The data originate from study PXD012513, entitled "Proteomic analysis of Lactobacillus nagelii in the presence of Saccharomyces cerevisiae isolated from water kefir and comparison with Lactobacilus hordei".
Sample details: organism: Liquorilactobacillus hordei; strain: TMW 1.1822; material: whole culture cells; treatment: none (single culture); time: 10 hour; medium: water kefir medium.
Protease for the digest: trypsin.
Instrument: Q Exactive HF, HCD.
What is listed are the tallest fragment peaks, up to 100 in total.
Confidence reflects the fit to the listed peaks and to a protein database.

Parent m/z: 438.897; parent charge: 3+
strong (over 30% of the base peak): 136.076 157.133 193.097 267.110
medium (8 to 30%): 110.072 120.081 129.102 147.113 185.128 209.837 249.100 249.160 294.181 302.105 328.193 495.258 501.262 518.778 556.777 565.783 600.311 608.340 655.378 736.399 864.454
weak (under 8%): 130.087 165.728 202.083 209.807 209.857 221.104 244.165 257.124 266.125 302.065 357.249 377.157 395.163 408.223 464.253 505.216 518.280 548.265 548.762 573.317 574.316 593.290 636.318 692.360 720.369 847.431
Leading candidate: AIEHQQLSNFK
Confidence: confident, 99%
Mods: none
Formula: C58H91N17O18
Calculated monoisotopic mass: 1313.6728 Da
Share of listed intensity explained: 58%
Cleavages seen: 9 of 10
Taxon: Liquorilactobacillus hordei
Neutral mass: 1313.669 Da
Order not shown by the fragments: A1-I2
Fragment ions: imm. H = 110.072 | imm. F = 120.081 | y1-H2O = 129.102 | y1-NH3 = 130.087 | y1 = 147.113 | a2 = 157.133 | b2 = 185.128 | SN internal = 202.083 | EH-H2O internal = 249.100 | QQ internal = 257.124 | HQ internal = 266.125 | EH internal = 267.110 | y2 = 294.181 | y3 = 408.223 | y4 = 495.258 | y8++ = 501.262 | y9-H2O++ = 556.777 | y9++ = 565.783 | y5 = 608.340 | y6 = 736.399 | y7-NH3 = 847.431 | y7 = 864.454